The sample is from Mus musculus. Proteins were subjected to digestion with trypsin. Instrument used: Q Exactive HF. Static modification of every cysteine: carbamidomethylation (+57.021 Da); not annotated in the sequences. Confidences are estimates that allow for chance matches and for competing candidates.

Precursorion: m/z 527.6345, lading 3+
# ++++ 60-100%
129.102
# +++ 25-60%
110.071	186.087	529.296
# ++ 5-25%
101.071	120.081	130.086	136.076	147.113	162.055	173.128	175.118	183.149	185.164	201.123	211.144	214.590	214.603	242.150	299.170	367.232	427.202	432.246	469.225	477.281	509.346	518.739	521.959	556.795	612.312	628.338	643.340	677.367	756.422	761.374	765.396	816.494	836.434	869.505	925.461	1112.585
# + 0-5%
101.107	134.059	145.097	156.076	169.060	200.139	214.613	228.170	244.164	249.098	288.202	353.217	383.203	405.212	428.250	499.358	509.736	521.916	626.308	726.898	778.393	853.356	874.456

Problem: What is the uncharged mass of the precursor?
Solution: 1579.882 Da [(m/z − 1.00728) × 3].

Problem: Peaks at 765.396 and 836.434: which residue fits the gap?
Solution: With a residue mass of 71.037, alanine (A) matches the gap of 71.038.

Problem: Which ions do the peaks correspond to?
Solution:
147.11 y1 +K
628.34 y6
765.40 y7 +H
383.20 y7++
836.43 y8 +A
1112.59 y10 +YL
556.80 y10++
677.37 y12++ +IQ
726.90 y13++ +V
228.17 b2 +KV
816.49 b7
477.28 b8++ +H
129.10 y1-H2O
130.09 y1-NH3
612.31 y11-NH3++
211.14 b2-NH3
101.11 a1
521.96 p-NH3+++
405.21 internal IQY
101.07 immonium Q
110.07 immonium H
136.08 immonium Y

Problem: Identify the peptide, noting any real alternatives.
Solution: KVIQYLAHVASSHK
Conf.: 0.99

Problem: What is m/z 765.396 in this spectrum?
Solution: m/z 765.396 corresponds to y7, i.e. the last 7 residues (HVASSHK), charge 1+.